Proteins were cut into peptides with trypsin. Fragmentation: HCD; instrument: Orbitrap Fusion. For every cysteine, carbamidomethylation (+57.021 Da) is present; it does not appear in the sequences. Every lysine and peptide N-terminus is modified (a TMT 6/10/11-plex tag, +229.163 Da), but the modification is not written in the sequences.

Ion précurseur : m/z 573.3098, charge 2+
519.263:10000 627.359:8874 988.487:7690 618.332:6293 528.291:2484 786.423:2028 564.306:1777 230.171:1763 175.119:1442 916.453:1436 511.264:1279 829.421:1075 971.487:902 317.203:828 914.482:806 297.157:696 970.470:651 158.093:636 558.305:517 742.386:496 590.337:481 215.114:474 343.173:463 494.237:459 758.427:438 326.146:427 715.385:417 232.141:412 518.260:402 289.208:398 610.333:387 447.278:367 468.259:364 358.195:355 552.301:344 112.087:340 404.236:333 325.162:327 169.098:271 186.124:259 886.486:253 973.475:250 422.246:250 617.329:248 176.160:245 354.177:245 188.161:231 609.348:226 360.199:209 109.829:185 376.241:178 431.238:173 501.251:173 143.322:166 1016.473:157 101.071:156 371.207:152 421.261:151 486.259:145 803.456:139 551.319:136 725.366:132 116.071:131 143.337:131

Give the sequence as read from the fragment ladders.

With m/z 573.3098 and charge 2+, the precursor has a neutral mass of 1144.605 Da.

y series | from C-terminus | start H2O + H+ (19.018):
y1 175.119: +156.101 = R
y2 232.141: +57.022 = G
y3 360.199: +128.058 = Q
y4 431.238: +71.039 = A
y5 528.291: +97.053 = P
y6 627.359: +99.068 = V
y7 742.386: +115.027 = D
y8 829.421: +87.035 = S
Remaining mass between the last y ion and MH+: 316.19 = S with the terminal +229.16

b series from the N-terminal end, starting value H+ (1.007):
b1 317.203: +316.196 = S with the terminal +229.16
b2 404.236: +87.033 = S
b3 519.263: +115.027 = D
b4 618.332: +99.069 = V
b5 715.385: +97.053 = P
b6 786.423: +71.038 = A
b7 914.482: +128.059 = Q
Remaining mass between the last b ion and MH+ - H2O: 213.12 = tentatively G + R, or N + V, order unknown

Sequence matched: SSDVPAQGR (theoretical mass 1144.604 Da).

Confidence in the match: 0.99
Peak labels:
m/z 519.26: b3
m/z 627.36: y6
m/z 618.33: b4
m/z 528.29: y5
m/z 786.42: b6
m/z 564.31: parent-H2O 2+
m/z 230.17: whole tag
m/z 175.12: y1
m/z 511.26: y5-NH3
m/z 829.42: y8
m/z 317.20: b1
m/z 914.48: b7
m/z 297.16: PAQ internal
m/z 158.09: y1-NH3
m/z 742.39: y7
m/z 590.34: a4
m/z 215.11: y2-NH3
m/z 343.17: y3-NH3
m/z 758.43: a6
m/z 715.39: b5
m/z 232.14: y2
m/z 289.21: a1
m/z 610.33: y6-NH3
m/z 112.09: immonium R-NH3
m/z 404.24: b2
m/z 169.10: PA internal
m/z 886.49: a7
m/z 354.18: PAQG internal
m/z 360.20: y3
m/z 376.24: a2
m/z 431.24: y4
m/z 501.25: b3-H2O
m/z 101.07: immonium Q
m/z 725.37: y7-NH3